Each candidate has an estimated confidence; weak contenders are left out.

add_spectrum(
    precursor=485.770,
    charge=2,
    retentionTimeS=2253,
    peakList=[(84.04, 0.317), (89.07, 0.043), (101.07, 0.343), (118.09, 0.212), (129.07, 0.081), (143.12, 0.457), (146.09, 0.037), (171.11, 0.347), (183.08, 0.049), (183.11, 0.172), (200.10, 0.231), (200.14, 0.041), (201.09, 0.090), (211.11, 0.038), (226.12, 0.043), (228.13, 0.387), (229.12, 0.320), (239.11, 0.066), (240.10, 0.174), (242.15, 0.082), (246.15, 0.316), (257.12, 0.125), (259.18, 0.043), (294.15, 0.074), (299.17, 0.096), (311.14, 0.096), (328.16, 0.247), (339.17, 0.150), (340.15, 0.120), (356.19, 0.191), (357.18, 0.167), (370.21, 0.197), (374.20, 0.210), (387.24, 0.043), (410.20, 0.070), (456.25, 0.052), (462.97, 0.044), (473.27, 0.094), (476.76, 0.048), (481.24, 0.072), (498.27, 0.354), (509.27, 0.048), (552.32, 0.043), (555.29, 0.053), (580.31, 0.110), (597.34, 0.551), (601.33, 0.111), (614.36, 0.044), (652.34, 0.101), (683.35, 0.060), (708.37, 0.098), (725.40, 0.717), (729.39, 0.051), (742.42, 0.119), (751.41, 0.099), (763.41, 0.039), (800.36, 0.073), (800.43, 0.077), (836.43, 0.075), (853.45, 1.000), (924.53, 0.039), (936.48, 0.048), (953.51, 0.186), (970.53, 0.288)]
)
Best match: AVAQQVQQV
Est. probability: 0.99
Other candidates: n/a
Modifications: none; Formula: C41H71N13O14; Monoisotopic mass: 969.5243 Da; Matched intensity: 77%; Backbone bonds with an ion: 7 of 8; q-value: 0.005
Fragment assignments:
* 84.04 = Q-NH3 immonium
* 101.07 = Q immonium
* 118.09 = y1
* 143.12 = a2
* 171.11 = b2
* 200.10 = internal AQ
* 228.13 = y2-H2O
* 229.12 = y2-NH3
* 242.15 = b3
* 246.15 = y2
* 257.12 = internal QQ
* 299.17 = internal VAQ
* 328.16 = internal AQQ
* 356.19 = y3-H2O
* 357.18 = y3-NH3
* 370.21 = b4
* 374.20 = y3
* 456.25 = y4-NH3
* 473.27 = y4
* 476.76 = prec-H2O²⁺
* 481.24 = b5-NH3
* 498.27 = b5
* 580.31 = b6-NH3
* 597.34 = b6
* 601.33 = y5
* 708.37 = b7-NH3
* 725.40 = b7
* 729.39 = y6
* 800.43 = y7
* 836.43 = b8-NH3
* 853.45 = b8
* 970.53 = prec

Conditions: Organism: Homo sapiens. Experimental condition: run type: fraction series; strain: SK-N-MC expressing HLA-A*02:01; material: cells; health: Ewing sarcoma; treatment: untreated; extract: HLA class I peptides (bb7.2 immunoprecipitation); fraction: 10. Measurement was carried out with no protease digestion. Mass spectrometer: Orbitrap Fusion.